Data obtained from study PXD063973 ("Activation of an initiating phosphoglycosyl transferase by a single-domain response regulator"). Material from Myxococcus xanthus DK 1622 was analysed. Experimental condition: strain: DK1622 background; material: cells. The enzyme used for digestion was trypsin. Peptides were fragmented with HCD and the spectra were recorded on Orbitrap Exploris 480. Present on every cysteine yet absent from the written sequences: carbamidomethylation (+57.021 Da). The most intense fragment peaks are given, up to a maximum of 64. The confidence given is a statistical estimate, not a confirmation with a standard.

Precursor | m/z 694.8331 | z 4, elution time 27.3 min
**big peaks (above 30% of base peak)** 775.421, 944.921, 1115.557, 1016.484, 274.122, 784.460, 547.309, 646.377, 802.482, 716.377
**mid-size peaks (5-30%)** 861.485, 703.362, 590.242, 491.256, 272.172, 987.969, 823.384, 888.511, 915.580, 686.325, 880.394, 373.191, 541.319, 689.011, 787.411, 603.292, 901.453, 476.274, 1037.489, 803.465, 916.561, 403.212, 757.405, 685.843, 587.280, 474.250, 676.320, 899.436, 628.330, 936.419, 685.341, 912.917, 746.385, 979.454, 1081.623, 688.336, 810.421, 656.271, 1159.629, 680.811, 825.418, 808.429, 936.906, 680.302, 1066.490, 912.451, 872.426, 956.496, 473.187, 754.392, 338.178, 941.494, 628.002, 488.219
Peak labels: 476.274 y4, 547.309 y5, 646.377 y6, 775.421 y7, 888.511 y8, 987.969 y17++, 1037.489 y18++, 823.384 b14++, 880.394 b15++, 944.921 b16++, 757.405 y7-H2O, 688.336 y12-H2O++, 899.436 y16-NH3++, 979.454 y17-NH3++, 685.341 b6-H2O, 686.325 b6-NH3, 936.419 b16-NH3++
Putative peptide: M(ox)KDQAIVCNIGHFDNEIEVASLEK
P(correct): 90%
Next best: none
Mods: oxidation on M1; Matched intensity: 35%; Bond coverage: 9 of 23; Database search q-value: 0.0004; Protein: Adenosylhomocysteinase (ahcY, Q1CY84)
Likely co-fragmented peptide: CLVDNALEAMPR [z=2] - 272.172 y2, 274.122 b2, 373.191 b3, 403.212 y3, 474.250 y4, 488.219 b4, 603.292 y5, 716.377 y6, 787.411 y7, 901.453 y8, 1016.484 y9, 1115.557 y10